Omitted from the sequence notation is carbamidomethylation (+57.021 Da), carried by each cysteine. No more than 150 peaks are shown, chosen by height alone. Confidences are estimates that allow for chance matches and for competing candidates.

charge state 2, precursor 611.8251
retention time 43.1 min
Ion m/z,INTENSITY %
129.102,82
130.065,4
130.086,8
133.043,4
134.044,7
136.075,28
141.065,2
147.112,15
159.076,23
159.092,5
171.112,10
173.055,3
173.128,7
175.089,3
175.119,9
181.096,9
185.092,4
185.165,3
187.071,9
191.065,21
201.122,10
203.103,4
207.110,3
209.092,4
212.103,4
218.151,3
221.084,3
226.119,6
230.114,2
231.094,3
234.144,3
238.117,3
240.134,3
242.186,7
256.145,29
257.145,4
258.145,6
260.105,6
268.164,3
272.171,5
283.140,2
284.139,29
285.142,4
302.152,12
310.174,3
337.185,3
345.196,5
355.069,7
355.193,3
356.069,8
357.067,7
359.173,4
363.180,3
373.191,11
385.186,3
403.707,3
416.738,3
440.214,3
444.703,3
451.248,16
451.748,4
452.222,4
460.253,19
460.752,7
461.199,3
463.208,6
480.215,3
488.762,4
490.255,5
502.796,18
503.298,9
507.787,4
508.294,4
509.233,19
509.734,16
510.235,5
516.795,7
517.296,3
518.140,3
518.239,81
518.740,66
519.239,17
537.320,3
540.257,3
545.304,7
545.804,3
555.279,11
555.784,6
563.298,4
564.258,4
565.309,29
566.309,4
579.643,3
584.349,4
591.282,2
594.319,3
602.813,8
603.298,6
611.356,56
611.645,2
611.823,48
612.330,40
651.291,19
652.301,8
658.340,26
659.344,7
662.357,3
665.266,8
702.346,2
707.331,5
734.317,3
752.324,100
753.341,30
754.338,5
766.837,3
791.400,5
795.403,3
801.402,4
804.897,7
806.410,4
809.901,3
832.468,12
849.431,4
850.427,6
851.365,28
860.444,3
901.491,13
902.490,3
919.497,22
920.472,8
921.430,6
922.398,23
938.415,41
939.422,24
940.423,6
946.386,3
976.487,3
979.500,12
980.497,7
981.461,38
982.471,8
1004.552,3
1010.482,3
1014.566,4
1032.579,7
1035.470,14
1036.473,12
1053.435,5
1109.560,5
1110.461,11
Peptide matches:
  IKGEHPGLSIGD, probability 80%
  IKGEHPGLSLGD, probability 15%
These differ only by I and L, which have the same mass.
Precursor neutral mass: 1221.636 Da
Ions assigned (top candidate): 611.823 precursor^2 | 612.330 precursor^2 M+1 | 981.461 y10 | 565.309 b5 | 658.340 y7 | 919.497 b9 | 191.065 y2 | 460.253 b9^2 | 451.248 b9-H2O^2 | 901.491 b9-H2O | 832.468 b8 | 555.279 y11^2 | 982.471 y10 M+1 | 602.813 precursor-H2O^2 | 659.344 y7 M+1 | 1032.579 b10 | 516.795 b10^2 | 134.044 y1 | 460.752 b9^2 M+1 | 545.304 b11^2 | 242.186 b2 | 555.784 y11^2 M+1 | 258.145 int GLS | 1109.560 y11 | 507.787 b10-H2O^2 | 451.748 b9-H2O^2 M+1 | 1014.566 b10-H2O | 452.222 int KGEH | 566.309 b5 M+1 | 545.804 b11^2 M+1 | 416.738 b8^2 | 173.055 y2-H2O | 795.403 y8 | 517.296 b10^2 M+1 | 902.490 b9-H2O M+1 | 240.134 int GLS-H2O | 268.164 int PGL | 662.357 b6

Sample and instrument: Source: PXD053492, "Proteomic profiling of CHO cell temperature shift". The sample comes from Cricetulus griseus. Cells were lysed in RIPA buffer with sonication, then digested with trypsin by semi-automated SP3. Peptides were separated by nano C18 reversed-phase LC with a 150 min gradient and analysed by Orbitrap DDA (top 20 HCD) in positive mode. Digestion protease: trypsin. Spectra were acquired by HCD fragmentation; the instrument was Orbitrap Eclipse.